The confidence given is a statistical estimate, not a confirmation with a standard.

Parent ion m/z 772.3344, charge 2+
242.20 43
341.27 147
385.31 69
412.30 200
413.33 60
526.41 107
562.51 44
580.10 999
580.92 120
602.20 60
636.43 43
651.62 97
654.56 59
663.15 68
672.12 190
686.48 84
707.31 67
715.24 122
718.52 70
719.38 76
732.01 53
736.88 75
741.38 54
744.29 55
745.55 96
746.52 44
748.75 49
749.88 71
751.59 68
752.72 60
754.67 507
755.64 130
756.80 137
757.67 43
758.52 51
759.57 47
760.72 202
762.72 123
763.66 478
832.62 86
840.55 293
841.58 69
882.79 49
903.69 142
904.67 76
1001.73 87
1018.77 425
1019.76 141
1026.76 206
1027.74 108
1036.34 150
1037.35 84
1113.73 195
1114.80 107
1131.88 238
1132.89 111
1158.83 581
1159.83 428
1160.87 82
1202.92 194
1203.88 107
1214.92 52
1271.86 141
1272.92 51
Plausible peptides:
1) NSAGTSWGEQGYMR - 99%
Molecular formula: C64H94N20O23S | Calculated monoisotopic mass: 1542.6521 Da | Error: +1.4 ppm | Matched intensity: 30% | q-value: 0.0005 | Neutral mass: 1542.654 Da | Order not shown by the fragments: N1-S2, G8-E9, G11-R14
Marked peaks:
763.66: precursor-H2O++
1018.77: b10+
840.55: y7+
1026.76: y8+
1113.73: y9+
672.12: y12++
1271.86: y11+
1019.76: b10+ isotope
1027.74: y8+ isotope
526.41: y4+
1114.80: y9+ isotope
1001.73: b10-NH3+
686.48: b7-H2O+
841.58: y7+ isotope
654.56: y5+
1214.92: y10+
1272.92: y11+ isotope

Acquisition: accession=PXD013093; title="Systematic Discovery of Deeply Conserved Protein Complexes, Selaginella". Organism(s): Selaginella moellendorffii. Experimental condition: run type: fraction series; material: green tissue; extract: native protein extract, size exclusion chromatography; fraction: SEC fraction 23. The sample was digested using trypsin. Acquisition was done on Orbitrap Fusion Lumos. Fragments were measured at unit resolution, so match them within 0.5 m/z.